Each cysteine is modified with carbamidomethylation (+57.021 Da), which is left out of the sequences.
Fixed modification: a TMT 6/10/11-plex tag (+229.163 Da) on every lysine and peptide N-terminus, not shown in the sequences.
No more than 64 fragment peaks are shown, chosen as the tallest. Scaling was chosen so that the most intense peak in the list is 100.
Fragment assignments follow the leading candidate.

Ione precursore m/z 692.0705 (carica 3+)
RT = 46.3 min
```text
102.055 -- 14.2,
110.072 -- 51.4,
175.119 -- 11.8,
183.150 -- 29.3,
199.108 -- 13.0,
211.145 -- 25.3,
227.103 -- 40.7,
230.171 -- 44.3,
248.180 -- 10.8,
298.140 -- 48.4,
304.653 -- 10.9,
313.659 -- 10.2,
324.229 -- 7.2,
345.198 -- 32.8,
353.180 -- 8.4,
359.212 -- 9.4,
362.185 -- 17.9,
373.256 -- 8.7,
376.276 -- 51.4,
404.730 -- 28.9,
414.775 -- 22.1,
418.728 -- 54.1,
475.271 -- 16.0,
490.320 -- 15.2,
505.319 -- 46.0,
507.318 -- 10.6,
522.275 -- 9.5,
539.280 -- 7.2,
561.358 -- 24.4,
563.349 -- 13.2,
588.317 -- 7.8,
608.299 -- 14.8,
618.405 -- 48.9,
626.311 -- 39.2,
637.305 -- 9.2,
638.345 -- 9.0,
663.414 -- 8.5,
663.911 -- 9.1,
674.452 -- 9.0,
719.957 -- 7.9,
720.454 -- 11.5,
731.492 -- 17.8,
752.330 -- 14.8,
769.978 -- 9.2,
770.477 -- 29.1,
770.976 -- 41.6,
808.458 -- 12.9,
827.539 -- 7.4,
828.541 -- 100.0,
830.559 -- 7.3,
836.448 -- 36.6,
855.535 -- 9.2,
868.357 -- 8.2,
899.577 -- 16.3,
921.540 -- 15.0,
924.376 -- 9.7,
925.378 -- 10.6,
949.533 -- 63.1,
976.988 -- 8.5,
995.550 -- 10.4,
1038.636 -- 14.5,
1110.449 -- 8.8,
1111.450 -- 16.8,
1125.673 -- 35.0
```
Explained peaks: y1 (376.276), y2 (505.319), y3 (618.405), y4 (731.492), y5 (828.541), y5^2 (414.775), y6 (899.577), y8 (1125.673), b1 (345.198), b3 (539.280), b4 (626.311), b4^2 (313.659), b5^2 (362.185), b6 (836.448), b6^2 (418.728), b7 (949.533), b7^2 (475.271), b9^2 (588.317), b4-H2O (608.299), b4-H2O^2 (304.653), b5-H2O^2 (353.180), a6 (808.458), a7 (921.540), int. PL-CO (183.150), int. PE-CO (199.108), int. PL (211.145), int. PE (227.103), int. PEA (298.140), int. PLL (324.229), imm. E (102.055), imm. H (110.072), cleaved tag (230.171)
Putative IDs:
  DHGSPLLPEAPLLEK, very high
PTMs: only the fixed ones | Chemical formula: C89[13C]8H158N20[15N]2O27 | Bonds covered: 12 of 14 | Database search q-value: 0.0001 | Taxon: Rattus norvegicus | Order not fixed by the main ion series: H2-G3, P8-E9

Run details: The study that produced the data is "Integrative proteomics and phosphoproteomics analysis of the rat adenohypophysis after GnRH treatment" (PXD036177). The sample originates from Rattus norvegicus. The proteins were cleaved with trypsin. Mass spectrometer: Q Exactive HF. Fragmentation method: HCD.